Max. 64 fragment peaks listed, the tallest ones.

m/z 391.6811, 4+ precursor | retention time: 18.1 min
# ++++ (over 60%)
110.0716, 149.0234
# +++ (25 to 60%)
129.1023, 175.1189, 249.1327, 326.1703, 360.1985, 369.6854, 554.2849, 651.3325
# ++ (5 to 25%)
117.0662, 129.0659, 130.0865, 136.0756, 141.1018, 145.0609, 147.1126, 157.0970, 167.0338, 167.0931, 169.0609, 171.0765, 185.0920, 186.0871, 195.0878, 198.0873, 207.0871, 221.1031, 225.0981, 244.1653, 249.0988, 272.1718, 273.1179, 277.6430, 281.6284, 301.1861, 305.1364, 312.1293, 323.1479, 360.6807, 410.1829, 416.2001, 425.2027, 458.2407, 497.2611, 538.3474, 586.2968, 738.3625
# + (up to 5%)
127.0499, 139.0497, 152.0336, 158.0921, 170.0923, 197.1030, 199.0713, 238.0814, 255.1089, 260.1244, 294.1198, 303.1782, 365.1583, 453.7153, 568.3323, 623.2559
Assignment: GQHSSGSGQSPGHGQR
How sure: 0.99
Mods: none
Formula: C60H94N26O24
Mass error: +1.2 ppm
Explained intensity: 64%
Backbone bonds with an ion: 10 of 15
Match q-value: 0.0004
Source protein: Hornerin (HRNR, Q86YZ3)
Protein's organism: Homo sapiens
Identified fragments: {"y1+": 175.1189, "y2+": 303.1782, "y3+": 360.1985, "y4+": 497.2611, "y4++": 249.1327, "y5+": 554.2849, "y5++": 277.6430, "y6+": 651.3325, "y6++": 326.1703, "y7+": 738.3625, "y7++": 369.6854, "b2+": 186.0871, "b3+": 323.1479, "b4+": 410.1829, "y7-H2O++": 360.6807, "y8-NH3++": 425.2027, "y9-NH3++": 453.7153, "b2-NH3+": 169.0609, "b3-H2O+": 305.1364, "b7-H2O+": 623.2559, "b7-H2O++": 312.1293, "a2+": 158.0921, "int. SG-CO": 117.0662, "int. SG-H2O": 127.0499, "int. SG": 145.0609, "int. SP-CO": 157.0970, "int. GH-CO": 167.0931, "int. SP": 185.0920, "int. GH": 195.0878, "int. HS-CO": 197.1030, "int. HS-H2O": 207.0871, "int. HS": 225.0981, "int. SGQ-H2O": 255.1089, "int. SGQ": 273.1179, "H immonium": 110.0716}

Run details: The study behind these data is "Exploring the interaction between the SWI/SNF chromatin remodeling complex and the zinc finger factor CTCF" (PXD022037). Derived from Homo sapiens. The digesting enzyme was trypsin. Acquisition: HCD on Q Exactive HF.